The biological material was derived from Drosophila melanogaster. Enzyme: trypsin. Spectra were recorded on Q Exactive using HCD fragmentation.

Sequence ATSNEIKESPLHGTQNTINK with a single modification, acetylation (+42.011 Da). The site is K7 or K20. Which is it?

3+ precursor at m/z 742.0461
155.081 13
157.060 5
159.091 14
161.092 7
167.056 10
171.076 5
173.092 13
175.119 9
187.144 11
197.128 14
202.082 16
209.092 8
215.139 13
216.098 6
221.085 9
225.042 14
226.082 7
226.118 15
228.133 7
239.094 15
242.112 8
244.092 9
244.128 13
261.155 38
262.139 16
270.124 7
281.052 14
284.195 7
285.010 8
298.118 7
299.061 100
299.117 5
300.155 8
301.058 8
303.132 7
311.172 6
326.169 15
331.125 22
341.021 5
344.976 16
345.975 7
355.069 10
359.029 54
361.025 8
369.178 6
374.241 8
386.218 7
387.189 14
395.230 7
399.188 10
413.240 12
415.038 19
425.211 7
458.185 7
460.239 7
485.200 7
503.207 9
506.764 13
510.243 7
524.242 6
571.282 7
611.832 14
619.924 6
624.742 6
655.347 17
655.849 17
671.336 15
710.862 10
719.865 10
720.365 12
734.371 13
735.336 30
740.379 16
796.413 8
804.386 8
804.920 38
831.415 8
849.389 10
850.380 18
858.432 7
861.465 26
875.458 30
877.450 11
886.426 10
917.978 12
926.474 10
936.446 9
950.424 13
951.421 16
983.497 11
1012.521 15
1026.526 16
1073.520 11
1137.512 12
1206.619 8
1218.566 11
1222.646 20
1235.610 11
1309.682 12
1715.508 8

With the modification on K7 there is a fit to y2+ at 261.155, y8+ at 875.458 and y11+ at 1222.646; with it on K20 there is not. Result: site K7, ATSNEIK(+42.01)ESPLHGTQNTINK.

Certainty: 99%
Marked peaks:
  155.081 b2-H2O+
  173.092 b2+
  242.112 b3-H2O+
  244.128 y2-NH3+
  261.155 y2+
  303.132 int. TSN
  331.125 int. SNE
  369.178 int. K(+42.01)ES-H2O
  374.241 y3+
  387.189 int. K(+42.01)ES
  395.230 int. EIK(+42.01)-H2O
  413.240 int. EIK(+42.01)
  485.200 b5-H2O+
  503.207 b5+
  506.764 y9++
  611.832 y11++
  655.347 y12++
  655.849 y12++ M+1
  710.862 y13-H2O++
  719.865 y13++
  720.365 y13++ M+1
  796.413 y14-NH3++
  804.920 y14++
  858.432 y8-NH3+
  861.465 y15++
  875.458 y8+
  1012.521 y9+
  1026.526 y18++
  1222.646 y11+
  1309.682 y12+